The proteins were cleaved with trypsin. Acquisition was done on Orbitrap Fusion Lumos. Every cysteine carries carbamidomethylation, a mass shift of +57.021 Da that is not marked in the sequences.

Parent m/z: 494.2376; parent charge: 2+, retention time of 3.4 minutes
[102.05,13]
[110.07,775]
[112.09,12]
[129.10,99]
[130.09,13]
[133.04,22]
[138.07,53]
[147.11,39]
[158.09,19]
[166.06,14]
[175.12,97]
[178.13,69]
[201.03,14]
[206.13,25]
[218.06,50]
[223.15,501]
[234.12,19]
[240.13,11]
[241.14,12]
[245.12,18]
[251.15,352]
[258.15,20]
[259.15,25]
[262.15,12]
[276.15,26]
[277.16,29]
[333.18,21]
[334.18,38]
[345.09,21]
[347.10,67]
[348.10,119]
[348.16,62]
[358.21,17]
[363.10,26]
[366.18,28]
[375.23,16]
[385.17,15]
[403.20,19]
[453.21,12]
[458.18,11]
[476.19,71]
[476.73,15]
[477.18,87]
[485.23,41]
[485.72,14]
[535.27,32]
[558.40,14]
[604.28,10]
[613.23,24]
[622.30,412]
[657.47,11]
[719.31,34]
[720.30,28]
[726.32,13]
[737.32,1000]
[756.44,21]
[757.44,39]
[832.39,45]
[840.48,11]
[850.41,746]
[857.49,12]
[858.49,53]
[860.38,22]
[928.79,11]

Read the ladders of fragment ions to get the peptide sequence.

A neutral mass of 986.461 Da follows from the precursor at m/z 494.2376 with charge 2+.

Reading from the C-terminal end, the y series starts at water plus a proton (19.018):
y1 175.12: +156.10 = R
y2 262.15: +87.03 = S
y3 375.23: +113.08 = L/I
y4 535.27: +160.04 = C(+57.02)
y5 622.30: +87.03 = S
y6 737.32: +115.02 = D
y7 850.41: +113.09 = L/I
Spacing between the final y ion and MH+: 137.06 = H

b ions read from the N-terminal end; the starting point is a proton (1.007):
b2 251.15: +250.14 = possibly H + L/I (order not shown)
b3 366.18: +115.03 = D
b4 453.21: +87.03 = S
b5 613.23: +160.02 = C(+57.02)
b6 726.32: +113.09 = L/I
Taking water and the last b ion from MH+ leaves 243.14 = possibly D + K, or R + S (order not shown)

The peptide matched here is HLDSCLSR; its mass is calculated as 986.460 Da. The steps do not tell L from I, so the letters chosen there are not shown by the ladders.

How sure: 99%
Identified fragments: 110.07 is imm H | 112.09 is imm R-NH3 | 133.04 is imm C(cam) | 158.09 is y(1)-NH3 | 175.12 is y(1) | 223.15 is a(2) | 245.12 is y(2)-NH3 | 251.15 is b(2) | 262.15 is y(2) | 345.09 is internal-DSC-H2O | 358.21 is y(3)-NH3 | 363.10 is internal-DSC | 366.18 is b(3) | 375.23 is y(3) | 453.21 is b(4) | 485.23 is prec-H2O++ | 485.72 is prec-NH3++ | 535.27 is y(4) | 604.28 is y(5)-H2O | 613.23 is b(5) | 622.30 is y(5) | 719.31 is y(6)-H2O | 720.30 is y(6)-NH3 | 726.32 is b(6) | 737.32 is y(6) | 850.41 is y(7)